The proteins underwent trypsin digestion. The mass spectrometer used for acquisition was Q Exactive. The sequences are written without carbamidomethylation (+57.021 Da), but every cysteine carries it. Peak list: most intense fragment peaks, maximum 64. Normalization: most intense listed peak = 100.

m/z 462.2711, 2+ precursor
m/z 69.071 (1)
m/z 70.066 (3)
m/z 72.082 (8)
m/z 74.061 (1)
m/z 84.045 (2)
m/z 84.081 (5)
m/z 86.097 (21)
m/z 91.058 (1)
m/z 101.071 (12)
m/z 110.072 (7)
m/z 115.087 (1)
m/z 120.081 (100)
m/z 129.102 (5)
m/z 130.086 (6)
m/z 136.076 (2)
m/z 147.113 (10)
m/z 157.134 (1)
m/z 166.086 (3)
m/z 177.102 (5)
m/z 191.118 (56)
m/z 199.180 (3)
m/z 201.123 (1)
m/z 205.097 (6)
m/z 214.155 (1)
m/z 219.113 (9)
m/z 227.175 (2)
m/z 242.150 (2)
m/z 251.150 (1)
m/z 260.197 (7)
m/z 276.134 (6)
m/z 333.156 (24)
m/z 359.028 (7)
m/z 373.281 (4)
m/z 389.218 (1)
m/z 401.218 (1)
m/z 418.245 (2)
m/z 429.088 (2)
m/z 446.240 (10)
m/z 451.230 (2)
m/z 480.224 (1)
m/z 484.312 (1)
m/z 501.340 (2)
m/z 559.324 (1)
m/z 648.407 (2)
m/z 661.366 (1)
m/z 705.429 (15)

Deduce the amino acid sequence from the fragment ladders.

In neutral form, the 2+ precursor at m/z 462.2711 has a mass of 922.528 Da.

The y ladder begins at 19.018 (water plus a proton) and is read from the C-terminus:
y1 147.113: +128.095 = K
y2 260.197: +113.084 = L/I
y3 373.281: +113.084 = L/I
y4 501.340: +128.059 = Q
y5 648.407: +147.067 = F
y6 705.429: +57.022 = G
Taking the last y ion from MH+ leaves 218.11 = a gap consistent with A + F

From a start of one proton (1.007), the b ions read from the N-terminal end:
b2 219.113: +218.106 = a gap consistent with A + F
b3 276.134: +57.021 = G

Combined: {218.106}GFQLLK. These steps give only the mass of each gap. L = Leu or Ile.

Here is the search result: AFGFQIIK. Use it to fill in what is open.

218.106 Da is AF, whose residues add up to 218.106.
The whole peptide comes to 922.528 Da, against 922.528 measured.

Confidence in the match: 99%
Fragment matches: y(1) at 147.113; y(2) at 260.197; y(3) at 373.281; y(4) at 501.340; y(5) at 648.407; y(6) at 705.429; b(2) at 219.113; b(3) at 276.134; y(1)-H2O at 129.102; y(1)-NH3 at 130.086; y(4)-NH3 at 484.312; a(2) at 191.118; FG-CO internal at 177.102; II-CO internal at 199.180; FG internal at 205.097; QI-CO internal at 214.155; II internal at 227.175; QI internal at 242.150; GFQ internal at 333.156; FQI internal at 389.218; GFQI internal at 446.240; FGFQ internal at 480.224; imm. Q-NH3 at 84.045; imm. K-NH3 at 84.081; imm. L/I at 86.097; imm. Q at 101.071; imm. F at 120.081